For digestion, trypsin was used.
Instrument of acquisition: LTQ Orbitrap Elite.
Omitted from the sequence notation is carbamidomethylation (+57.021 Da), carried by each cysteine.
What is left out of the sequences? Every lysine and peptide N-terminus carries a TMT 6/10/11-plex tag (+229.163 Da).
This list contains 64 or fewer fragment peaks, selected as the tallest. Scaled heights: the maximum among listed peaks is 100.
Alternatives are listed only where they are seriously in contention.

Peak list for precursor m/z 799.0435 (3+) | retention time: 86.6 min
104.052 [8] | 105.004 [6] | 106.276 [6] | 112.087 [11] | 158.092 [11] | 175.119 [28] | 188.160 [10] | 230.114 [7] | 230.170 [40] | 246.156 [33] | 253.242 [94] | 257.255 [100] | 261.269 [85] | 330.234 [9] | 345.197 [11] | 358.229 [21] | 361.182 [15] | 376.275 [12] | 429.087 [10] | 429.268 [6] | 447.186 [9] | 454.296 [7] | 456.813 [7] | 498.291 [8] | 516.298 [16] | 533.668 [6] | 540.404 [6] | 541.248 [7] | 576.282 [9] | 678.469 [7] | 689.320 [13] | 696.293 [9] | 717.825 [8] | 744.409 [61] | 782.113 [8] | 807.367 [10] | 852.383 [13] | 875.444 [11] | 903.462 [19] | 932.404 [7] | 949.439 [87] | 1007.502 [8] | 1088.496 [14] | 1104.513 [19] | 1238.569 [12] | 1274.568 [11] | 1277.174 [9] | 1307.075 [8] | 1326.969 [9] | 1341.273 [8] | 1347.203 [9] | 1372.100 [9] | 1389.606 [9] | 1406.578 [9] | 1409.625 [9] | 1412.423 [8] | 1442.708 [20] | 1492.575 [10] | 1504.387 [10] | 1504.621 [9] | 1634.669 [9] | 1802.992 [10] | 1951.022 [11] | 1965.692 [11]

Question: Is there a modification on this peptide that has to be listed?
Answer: No reportable modification.

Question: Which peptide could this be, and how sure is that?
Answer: QASLDMNDADRPYGEQEAR
Assignment confidence: 99%
Close rivals: none found

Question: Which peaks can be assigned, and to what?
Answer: [(949.439, "y8"), (744.409, "b5"), (230.170, "tag ion"), (246.156, "y2"), (175.119, "y1"), (358.229, "b1"), (1104.513, "b8"), (516.298, "b3"), (689.320, "y6"), (852.383, "y7"), (1274.568, "y11-NH3"), (875.444, "b6"), (112.087, "imm(R-NH3)"), (158.092, "y1-NH3"), (1634.669, "y14-NH3"), (1389.606, "y12-NH3"), (330.234, "a1"), (447.186, "PYGE internal"), (104.052, "imm(M)"), (498.291, "b3-H2O"), (932.404, "y8-NH3"), (429.268, "b2")]

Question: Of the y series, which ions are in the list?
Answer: y1, y2, y6, y7 and y8.

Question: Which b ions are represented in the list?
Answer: b1, b2, b3, b5, b6 and b8.

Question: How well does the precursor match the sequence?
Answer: Calc. m/z 799.0430, error +0.6 ppm.

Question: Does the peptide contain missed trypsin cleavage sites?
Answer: There are none.